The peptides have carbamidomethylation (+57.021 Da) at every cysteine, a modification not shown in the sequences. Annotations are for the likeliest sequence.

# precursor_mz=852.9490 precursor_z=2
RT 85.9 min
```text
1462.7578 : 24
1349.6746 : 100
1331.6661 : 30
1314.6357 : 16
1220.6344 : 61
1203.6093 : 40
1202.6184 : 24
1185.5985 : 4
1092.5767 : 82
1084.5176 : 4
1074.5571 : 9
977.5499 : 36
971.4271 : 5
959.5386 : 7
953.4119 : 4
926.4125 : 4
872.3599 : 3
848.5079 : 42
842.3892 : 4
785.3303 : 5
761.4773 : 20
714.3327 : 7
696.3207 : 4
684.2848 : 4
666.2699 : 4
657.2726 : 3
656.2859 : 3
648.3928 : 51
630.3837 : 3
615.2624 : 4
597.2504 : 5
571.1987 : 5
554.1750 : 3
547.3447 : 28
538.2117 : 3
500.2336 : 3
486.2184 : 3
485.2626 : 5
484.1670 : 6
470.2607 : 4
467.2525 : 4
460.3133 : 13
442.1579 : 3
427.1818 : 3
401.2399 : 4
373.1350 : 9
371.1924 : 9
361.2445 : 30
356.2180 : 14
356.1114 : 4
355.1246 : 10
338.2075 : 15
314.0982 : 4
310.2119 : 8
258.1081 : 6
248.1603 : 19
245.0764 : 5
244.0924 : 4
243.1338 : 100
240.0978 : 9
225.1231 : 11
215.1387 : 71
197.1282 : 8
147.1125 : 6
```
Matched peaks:
y1 147.1125
y2 248.1603
y3 361.2445
y4 460.3133
y5 547.3447
y6 648.3928
y7 761.4773
y8 848.5079
y9 977.5499
y10 1092.5767
y11 1220.6344
y12 1349.6746
y13 1462.7578
b2 243.1338
b3 356.2180
b4 485.2626
y6-H2O 630.3837
y9-H2O 959.5386
y10-H2O 1074.5571
y11-H2O 1202.6184
y11-NH3 1203.6093
y12-H2O 1331.6661
b2-H2O 225.1231
b3-H2O 338.2075
b4-H2O 467.2525
b8-H2O 926.4125
a2 215.1387
internal EQ-H2O 240.0978
internal QD 244.0924
internal DE 245.0764
internal EQ 258.1081
internal EQD-H2O 355.1246
internal IEQ 371.1924
internal EQD 373.1350
internal ITSV 401.2399
internal IEQD 486.2184
Match: ELIEQDESITSVLTK
Probability: 0.99
Modifications: none | Formula: C73H125N17O29 | Precursor error: +0.3 ppm | Share of listed intensity explained: 87% | Source protein: Adenylosuccinate lyase (purB, Q99SX9) | Location: 391-405 | Protein's organism: Staphylococcus aureus | Observed mass: 1703.883 Da

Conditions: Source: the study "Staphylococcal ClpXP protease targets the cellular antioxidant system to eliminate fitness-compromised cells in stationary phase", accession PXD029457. Sample source (organism): Staphylococcus aureus. Protease used: trypsin. Instrument | Orbitrap Fusion Lumos.